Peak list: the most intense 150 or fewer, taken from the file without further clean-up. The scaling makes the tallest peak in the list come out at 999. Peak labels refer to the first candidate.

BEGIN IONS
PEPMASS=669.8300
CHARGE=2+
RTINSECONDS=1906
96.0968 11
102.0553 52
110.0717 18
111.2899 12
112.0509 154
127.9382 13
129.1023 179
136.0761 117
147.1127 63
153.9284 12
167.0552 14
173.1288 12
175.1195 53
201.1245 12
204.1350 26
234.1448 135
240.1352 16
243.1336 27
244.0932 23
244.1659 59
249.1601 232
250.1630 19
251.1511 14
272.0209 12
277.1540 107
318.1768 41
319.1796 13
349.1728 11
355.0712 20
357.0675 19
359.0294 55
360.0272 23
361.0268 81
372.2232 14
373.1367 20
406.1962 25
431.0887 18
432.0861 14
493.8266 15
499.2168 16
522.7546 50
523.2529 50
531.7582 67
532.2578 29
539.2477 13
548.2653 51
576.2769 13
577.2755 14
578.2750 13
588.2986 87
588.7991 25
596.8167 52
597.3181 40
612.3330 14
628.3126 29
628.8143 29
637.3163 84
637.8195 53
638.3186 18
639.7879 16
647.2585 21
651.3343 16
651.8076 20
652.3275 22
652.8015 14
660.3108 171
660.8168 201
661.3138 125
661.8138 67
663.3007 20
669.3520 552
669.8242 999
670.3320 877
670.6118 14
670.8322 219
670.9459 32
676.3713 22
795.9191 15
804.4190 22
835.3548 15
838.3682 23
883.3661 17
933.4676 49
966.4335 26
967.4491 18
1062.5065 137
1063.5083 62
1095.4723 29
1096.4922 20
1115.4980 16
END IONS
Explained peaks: 249.1601 is a(2); 660.8168 is p-18(2+); 129.1023 is y(1)-18; 1062.5065 is y(9); 661.3138 is p-18(2+)+i; 136.0761 is imm Y; 277.1540 is b(2); 588.2986 is y(10)(2+); 661.8138 is p-18(2+)+2i; 531.7582 is y(9)(2+); 147.1127 is y(1); 1063.5083 is y(9)+i; 102.0553 is imm E; 548.2653 is y(5); 523.2529 is y(9)-18(2+)+i; 522.7546 is y(9)-18(2+); 933.4676 is y(8); 318.1768 is y(3); 532.2578 is y(9)(2+)+i; 243.1336 is int LE; 204.1350 is y(2); 588.7991 is y(10)(2+)+i; 406.1962 is b(3); 244.0932 is int EN; 676.3713 is y(6); 804.4190 is y(7); 663.3007 is b(5); 250.1630 is a(2)+i; 319.1796 is y(3)+i
Sequence: YLEEQKTENGK
Conf.: firm
PTMs: none
Monoisotopic mass: 1337.6463 Da
Mass error: -0.6 ppm
Protein: Thyroid hormone receptor-associated protein 3 (THRAP3, Q9Y2W1)
Position in protein: 348-358
Residues the ladder does not order: T7-E8

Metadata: Species of origin: Homo sapiens. Sample details: material: glioblastoma cell line cells. Dissociation method: HCD.